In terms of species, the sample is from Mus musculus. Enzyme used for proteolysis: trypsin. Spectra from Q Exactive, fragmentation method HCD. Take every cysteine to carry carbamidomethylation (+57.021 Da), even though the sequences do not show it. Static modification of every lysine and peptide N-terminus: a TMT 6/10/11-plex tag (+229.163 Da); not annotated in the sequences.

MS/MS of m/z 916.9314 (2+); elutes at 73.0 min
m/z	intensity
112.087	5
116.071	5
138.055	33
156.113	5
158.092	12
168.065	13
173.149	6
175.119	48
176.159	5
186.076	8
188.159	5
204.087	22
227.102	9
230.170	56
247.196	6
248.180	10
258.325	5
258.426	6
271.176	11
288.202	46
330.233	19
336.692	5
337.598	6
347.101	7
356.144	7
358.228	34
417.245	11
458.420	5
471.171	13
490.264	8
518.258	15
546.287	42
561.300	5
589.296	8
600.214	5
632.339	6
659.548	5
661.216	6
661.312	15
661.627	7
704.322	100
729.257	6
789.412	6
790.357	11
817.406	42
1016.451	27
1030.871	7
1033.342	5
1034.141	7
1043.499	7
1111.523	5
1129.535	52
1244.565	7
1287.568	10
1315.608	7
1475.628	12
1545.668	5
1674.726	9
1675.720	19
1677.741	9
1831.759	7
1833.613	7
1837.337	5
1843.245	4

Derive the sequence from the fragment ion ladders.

The uncharged mass of the precursor at m/z 916.9314 (2+) is 1831.848 Da.

For the y series, read from the C-terminus and start from water plus a proton (19.018):
y1 175.119: +156.101 = R
y2 288.202: +113.083 = L/I
y3 417.245: +129.043 = E
y4 546.287: +129.042 = E
y5 661.312: +115.025 = D
y6 790.357: +129.045 = E
y8 1016.451: +226.094 = a gap that could be E + P
y9 1129.535: +113.084 = L/I
y10 1244.565: +115.030 = D
y11 1315.608: +71.043 = A
y12 1475.628: +160.020 = C(+57.02)
MH+ - last y ion: 357.23 = Q with the terminal +229.16

The b series goes from the N-terminus, and its starting value is a proton (1.007):
b1 358.228: +357.221 = Q with the terminal +229.16
b2 518.258: +160.030 = C(+57.02)
b3 589.296: +71.038 = A
b4 704.322: +115.026 = D
b5 817.406: +113.084 = L/I
b7 1043.499: +226.093 = a gap that could be E + P
b9 1287.568: +244.069 = a gap that could be D + E, or M(+15.99) + P
b11 1545.668: +258.100 = maybe E + E
Gap from the last b ion to MH+ - H2O: 269.18 = a gap that could be L/I + R

From these steps alone: QCADL(226.093 Da)EDEELR. Any L could be I.

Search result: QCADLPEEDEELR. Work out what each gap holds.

PE weighs 226.095, for the gap of 226.093.
Whole peptide: calculated 1831.846 Da, measured 1831.848.

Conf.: 99%
Fragment matches: 175.12: y1 +R; 288.20: y2 +L; 417.25: y3 +E; 546.29: y4 +E; 661.31: y5 +D; 790.36: y6 +E; 1016.45: y8 +PE; 1129.54: y9 +L; 1244.57: y10 +D; 1315.61: y11 +A; 1475.63: y12 +C; 358.23: b1 +Q; 518.26: b2 +C; 589.30: b3 +A; 704.32: b4 +D; 817.41: b5 +L; 1043.50: b7 +PE; 1287.57: b9 +ED; 1545.67: b11 +EE; 158.09: y1-NH3; 271.18: y2-NH3; 1111.52: y9-H2O; 330.23: a1; 490.26: a2; 561.30: a3; 789.41: a5; 227.10: internal PE; 347.10: internal CAD; 356.14: internal PEE; 471.17: internal PEED; 600.21: internal PEEDE; 729.26: internal PEEDEE; 112.09: imm(R-NH3); 230.17: cleaved tag